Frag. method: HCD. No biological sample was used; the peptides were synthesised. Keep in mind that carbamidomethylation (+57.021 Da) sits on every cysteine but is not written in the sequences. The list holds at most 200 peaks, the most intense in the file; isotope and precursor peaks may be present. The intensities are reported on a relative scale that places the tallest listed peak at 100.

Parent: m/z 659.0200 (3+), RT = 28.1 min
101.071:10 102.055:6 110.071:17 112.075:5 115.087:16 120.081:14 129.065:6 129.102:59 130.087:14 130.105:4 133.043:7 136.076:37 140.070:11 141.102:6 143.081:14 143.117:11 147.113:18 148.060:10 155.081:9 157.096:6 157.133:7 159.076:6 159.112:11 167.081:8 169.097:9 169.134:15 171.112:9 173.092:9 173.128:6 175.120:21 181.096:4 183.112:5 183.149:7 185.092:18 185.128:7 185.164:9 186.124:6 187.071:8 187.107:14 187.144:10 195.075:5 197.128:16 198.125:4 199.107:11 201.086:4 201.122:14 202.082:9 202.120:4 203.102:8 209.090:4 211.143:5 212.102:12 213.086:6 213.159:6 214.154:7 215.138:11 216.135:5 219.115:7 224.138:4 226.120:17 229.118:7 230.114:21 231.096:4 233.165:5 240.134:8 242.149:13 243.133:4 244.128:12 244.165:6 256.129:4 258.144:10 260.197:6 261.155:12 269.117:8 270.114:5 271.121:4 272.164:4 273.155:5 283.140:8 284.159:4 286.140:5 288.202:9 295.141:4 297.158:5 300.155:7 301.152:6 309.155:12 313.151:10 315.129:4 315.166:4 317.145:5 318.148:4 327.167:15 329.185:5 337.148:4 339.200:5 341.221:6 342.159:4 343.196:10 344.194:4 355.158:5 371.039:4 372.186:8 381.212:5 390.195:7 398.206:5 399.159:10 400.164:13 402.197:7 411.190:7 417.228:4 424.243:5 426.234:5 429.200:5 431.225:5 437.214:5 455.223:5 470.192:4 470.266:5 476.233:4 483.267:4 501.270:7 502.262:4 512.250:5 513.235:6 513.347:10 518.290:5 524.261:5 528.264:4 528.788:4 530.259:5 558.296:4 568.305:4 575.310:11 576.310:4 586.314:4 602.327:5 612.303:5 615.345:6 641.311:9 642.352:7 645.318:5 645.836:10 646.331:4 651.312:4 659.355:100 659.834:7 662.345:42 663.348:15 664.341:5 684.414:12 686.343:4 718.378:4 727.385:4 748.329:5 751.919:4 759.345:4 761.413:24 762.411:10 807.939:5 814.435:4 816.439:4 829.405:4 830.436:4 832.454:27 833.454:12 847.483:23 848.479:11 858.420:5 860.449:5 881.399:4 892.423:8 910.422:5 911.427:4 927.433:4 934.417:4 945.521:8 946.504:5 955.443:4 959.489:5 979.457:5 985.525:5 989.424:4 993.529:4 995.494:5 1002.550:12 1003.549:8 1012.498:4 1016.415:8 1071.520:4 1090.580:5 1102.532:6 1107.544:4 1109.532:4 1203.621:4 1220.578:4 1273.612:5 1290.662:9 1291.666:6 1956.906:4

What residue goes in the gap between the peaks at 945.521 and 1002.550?
The residue mass of glycine (G) is 57.021, which matches the gap of 57.029.

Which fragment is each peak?
147.113 y1 | 261.155 y2 | 390.195 y3 | 518.290 y4 | 575.310 y5 | 662.345 y6 | 761.413 y7 | 381.212 y7++ | 832.454 y8 | 945.521 y9 | 1002.550 y10 | 1203.621 y12 | 602.327 y12++ | 1290.662 y13 | 645.836 y13++ | 751.919 y15++ | 143.081 b2 | 244.128 b3 | 586.314 b6 | 129.102 y1-H2O | 130.087 y1-NH3 | 372.186 y3-H2O | 501.270 y4-NH3 | 558.296 y5-NH3 | 645.318 y6-NH3 | 814.435 y8-H2O | 985.525 y10-NH3 | 1273.612 y13-NH3 | 226.120 b3-H2O | 327.167 b4-H2O | 455.223 b5-H2O | 568.305 b6-H2O | 1012.498 b11-H2O | 115.087 a2 | 216.135 a3 | 240.134 int. SGL-H2O | 242.149 int. GLA | 258.144 int. SGL | 273.155 int. SGK | 283.140 int. VSN-H2O | 301.152 int. VSN | 315.166 int. GKE | 343.196 int. TQL | 402.197 int. ATTQ | 101.071 imm(Q) | 102.055 imm(E) | 130.105 y1-H2O isotope | 576.310 y5 isotope | 663.348 y6 isotope | 762.411 y7 isotope | 833.454 y8 isotope | 1003.549 y10 isotope | 1291.666 y13 isotope

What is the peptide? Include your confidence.
AATTQLVSNSGLAVSGKENK
Probability: 99%

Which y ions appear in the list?
y1, y2, y3, y4, y5, y6, y7, y8, y9, y10, y12, y13 and y15.

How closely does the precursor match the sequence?
The calculated m/z is 659.0200, so the error is 0.0 ppm.

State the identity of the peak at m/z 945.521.
The ion at m/z 945.521 is y9, corresponding to the last 9 residues (LAVSGKENK), charge 1+.

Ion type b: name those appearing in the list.
b2, b3 and b6.